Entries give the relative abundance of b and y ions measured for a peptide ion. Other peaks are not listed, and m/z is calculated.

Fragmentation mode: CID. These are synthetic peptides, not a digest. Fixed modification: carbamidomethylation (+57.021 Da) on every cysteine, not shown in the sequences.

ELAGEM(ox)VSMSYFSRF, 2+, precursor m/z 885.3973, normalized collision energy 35
(314.171,1) b3
(322.187,5) y2
(371.193,1) b4
(409.219,23) y3
(469.215,1) y7^2+
(500.235,3) b5
(556.288,49) y4
(562.266,1) y9^2+
(635.783,2) y10^2+
(647.271,8) b6
(700.305,9) y11^2+
(719.351,34) y5
(746.339,20) b7
(764.334,35) y13^2+
(802.858,23) b14^2+
(806.383,69) y6
(820.876,4) y14^2+
(833.371,9) b8
(937.424,29) y7
(964.411,14) b9
(1024.456,100) y8
(1051.443,7) b10
(1123.524,26) y9
(1214.507,10) b11
(1270.559,23) y10
(1361.575,9) b12
(1399.602,3) y11
(1448.607,4) b13
(1456.624,14) y12
(1527.661,4) y13

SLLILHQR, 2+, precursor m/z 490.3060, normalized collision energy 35
(175.119,5) y1
(201.123,31) b2
(277.164,8) y4^2+
(303.178,28) y2
(314.207,54) b3
(333.706,16) y5^2+
(339.221,1) b6^2+
(390.248,93) y6^2+
(403.250,1) b7^2+
(427.292,28) b4
(440.236,71) y3
(446.790,9) y7^2+
(540.376,10) b5
(553.320,100) y4
(666.405,70) y5
(677.434,17) b6
(779.489,37) y6
(805.493,7) b7

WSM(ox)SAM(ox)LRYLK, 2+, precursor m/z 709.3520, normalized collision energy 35
(260.197,16) y2
(274.119,12) b2
(346.726,3) y5^2+
(420.244,3) y6^2+
(421.154,13) b3
(423.260,33) y3
(498.225,8) b8^2+
(499.279,8) y8^2+
(508.186,17) b4
(572.796,70) y9^2+
(579.223,77) b5
(579.361,77) y4
(579.757,77) b9^2+
(616.312,80) y10^2+
(636.299,51) b10^2+
(692.445,81) y5
(726.259,4) b6
(839.343,46) b7
(839.481,46) y6
(910.518,31) y7
(995.444,34) b8
(997.550,64) y8
(1144.585,22) y9
(1158.507,28) b9
(1231.617,12) y10
(1271.591,100) b10

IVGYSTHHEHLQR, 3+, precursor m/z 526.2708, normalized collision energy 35
(175.119,1) y1
(208.634,1) y3^2+
(213.160,20) b2
(270.181,2) b3
(277.164,1) y4^2+
(303.178,1) y2
(341.685,1) y5^2+
(379.695,1) b7^2+
(416.262,2) y3
(433.245,2) b4
(448.225,1) b8^2+
(478.744,4) y7^2+
(512.746,1) b9^2+
(520.277,1) b5
(529.268,1) y8^2+
(553.320,3) y4
(572.784,13) y9^2+
(581.275,1) b10^2+
(621.324,1) b6
(654.316,7) y10^2+
(682.363,2) y5
(682.826,100) y11^2+
(701.847,1) b12^2+
(732.361,30) y12^2+
(758.383,1) b7
(819.422,2) y6
(895.442,1) b8
(956.481,1) y7
(1024.485,1) b9
(1057.529,1) y8
(1144.561,1) y9
(1161.544,1) b10
(1307.624,1) y10
(1364.645,1) y11

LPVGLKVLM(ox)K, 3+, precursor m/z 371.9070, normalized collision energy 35
(147.113,1) y1
(211.144,2) b2
(253.654,2) y4^2+
(294.148,1) y2
(304.710,1) b6^2+
(310.213,1) b3
(317.701,1) y5^2+
(354.244,1) b7^2+
(367.234,1) b4
(402.754,3) y7^2+
(407.232,1) y3
(410.786,1) b8^2+
(452.288,13) y8^2+
(480.318,1) b5
(484.304,1) b9^2+
(500.815,100) y9^2+
(506.301,1) y4
(608.413,1) b6
(634.396,1) y5
(707.481,1) b7
(747.480,1) y6
(804.501,1) y7
(820.565,1) b8
(903.570,1) y8